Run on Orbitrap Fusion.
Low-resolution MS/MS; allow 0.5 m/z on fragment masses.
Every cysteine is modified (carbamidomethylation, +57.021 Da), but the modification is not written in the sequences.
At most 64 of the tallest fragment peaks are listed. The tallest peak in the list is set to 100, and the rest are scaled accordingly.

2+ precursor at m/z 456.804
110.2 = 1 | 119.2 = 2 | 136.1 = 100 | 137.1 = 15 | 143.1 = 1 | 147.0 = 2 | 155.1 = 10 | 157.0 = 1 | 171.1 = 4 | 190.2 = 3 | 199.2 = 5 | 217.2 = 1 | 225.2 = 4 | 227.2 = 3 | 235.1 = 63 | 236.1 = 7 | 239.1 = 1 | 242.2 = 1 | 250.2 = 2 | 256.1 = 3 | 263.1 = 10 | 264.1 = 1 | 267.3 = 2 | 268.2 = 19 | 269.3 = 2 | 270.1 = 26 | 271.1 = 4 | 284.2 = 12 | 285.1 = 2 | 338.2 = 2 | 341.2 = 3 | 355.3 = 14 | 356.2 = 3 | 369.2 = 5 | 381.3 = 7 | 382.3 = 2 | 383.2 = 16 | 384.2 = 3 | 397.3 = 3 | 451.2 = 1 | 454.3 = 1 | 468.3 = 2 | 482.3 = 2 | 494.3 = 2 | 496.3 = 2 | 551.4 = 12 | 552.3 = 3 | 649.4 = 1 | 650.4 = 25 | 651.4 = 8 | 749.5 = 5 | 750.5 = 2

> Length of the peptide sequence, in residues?
Peptide length = 8 residues.

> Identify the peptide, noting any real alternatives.
YVVGLIIK[Label:13C(6)15N(2)] 99%

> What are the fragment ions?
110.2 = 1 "?" | 119.2 = 2 "?" | 136.1 = 100 "?" | 137.1 = 15 "?" | 143.1 = 1 "?" | 147.0 = 2 "?" | 155.1 = 10 "y1" | 157.0 = 1 "?" | 171.1 = 4 "?" | 190.2 = 3 "?" | 199.2 = 5 "?" | 217.2 = 1 "?" | 225.2 = 4 "?" | 227.2 = 3 "?" | 235.1 = 63 "a2" | 236.1 = 7 "?" | 239.1 = 1 "?" | 242.2 = 1 "?" | 250.2 = 2 "y2-H2O" | 256.1 = 3 "?" | 263.1 = 10 "b2" | 264.1 = 1 "?" | 267.3 = 2 "?" | 268.2 = 19 "y2" | 269.3 = 2 "?" | 270.1 = 26 "?" | 271.1 = 4 "?" | 284.2 = 12 "?" | 285.1 = 2 "?" | 338.2 = 2 "?" | 341.2 = 3 "?" | 355.3 = 14 "?" | 356.2 = 3 "?" | 369.2 = 5 "?" | 381.3 = 7 "y3" | 382.3 = 2 "y3 isotope" | 383.2 = 16 "?" | 384.2 = 3 "?" | 397.3 = 3 "?" | 451.2 = 1 "?" | 454.3 = 1 "?" | 468.3 = 2 "?" | 482.3 = 2 "?" | 494.3 = 2 "?" | 496.3 = 2 "?" | 551.4 = 12 "y5" | 552.3 = 3 "y5 isotope" | 649.4 = 1 "?" | 650.4 = 25 "y6" | 651.4 = 8 "y6 isotope" | 749.5 = 5 "y7" | 750.5 = 2 "y7 isotope"

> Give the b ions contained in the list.
b2.

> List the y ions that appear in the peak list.
y1, y2, y3, y5, y6 and y7.

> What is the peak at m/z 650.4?
Identity of m/z 650.4: y6 - the last 6 residues (VGLIIK), charge 1+.